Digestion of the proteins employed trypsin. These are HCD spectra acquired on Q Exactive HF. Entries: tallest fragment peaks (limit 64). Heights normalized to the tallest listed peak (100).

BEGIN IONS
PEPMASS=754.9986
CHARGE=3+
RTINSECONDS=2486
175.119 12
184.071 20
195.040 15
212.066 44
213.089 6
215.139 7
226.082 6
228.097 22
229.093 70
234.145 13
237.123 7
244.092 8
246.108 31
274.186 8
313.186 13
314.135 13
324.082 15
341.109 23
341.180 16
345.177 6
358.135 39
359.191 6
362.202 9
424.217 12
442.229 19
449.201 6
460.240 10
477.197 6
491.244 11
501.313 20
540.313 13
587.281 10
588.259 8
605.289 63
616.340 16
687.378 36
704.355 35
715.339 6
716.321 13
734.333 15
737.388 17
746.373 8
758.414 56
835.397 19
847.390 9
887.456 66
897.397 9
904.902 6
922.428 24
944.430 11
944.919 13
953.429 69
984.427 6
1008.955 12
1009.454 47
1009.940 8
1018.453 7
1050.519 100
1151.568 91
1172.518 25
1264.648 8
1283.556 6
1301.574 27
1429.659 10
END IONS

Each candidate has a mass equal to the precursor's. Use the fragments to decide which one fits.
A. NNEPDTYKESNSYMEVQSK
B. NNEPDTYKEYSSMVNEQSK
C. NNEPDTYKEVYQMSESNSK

B

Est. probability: 99%
Annotation: {"212.066": "b2-NH3", "213.089": "internal PD", "226.082": "internal NE-H2O", "229.093": "b2", "234.145": "y2", "237.123": "y4-H2O²⁺", "244.092": "internal NE", "314.135": "internal PDT", "341.109": "b3-NH3", "345.177": "y3-NH3", "358.135": "b3", "362.202": "y3", "477.197": "internal PDTY", "491.244": "y4", "587.281": "y5-H2O", "588.259": "y5-NH3", "605.289": "y5", "704.355": "y6", "715.339": "y12²⁺", "734.333": "internal PDTYKE", "835.397": "y7", "847.390": "y14²⁺", "904.902": "y15²⁺", "922.428": "y8", "944.430": "y16-H2O²⁺", "944.919": "y16-NH3²⁺", "953.429": "y16²⁺", "1008.955": "y17-H2O²⁺", "1009.454": "y9", "1172.518": "y10", "1283.556": "y11-H2O", "1301.574": "y11", "1429.659": "y12"}
Probably mixed in: SGTLTYEAADQVVR (2+), giving y1 175.119, b3 246.108, y2 274.186, b4 359.191, b5 460.240, y4 501.313, y5 616.340, y6 687.378, y7 758.414, y8 887.456, y9 1050.519, y10 1151.568, y11 1264.648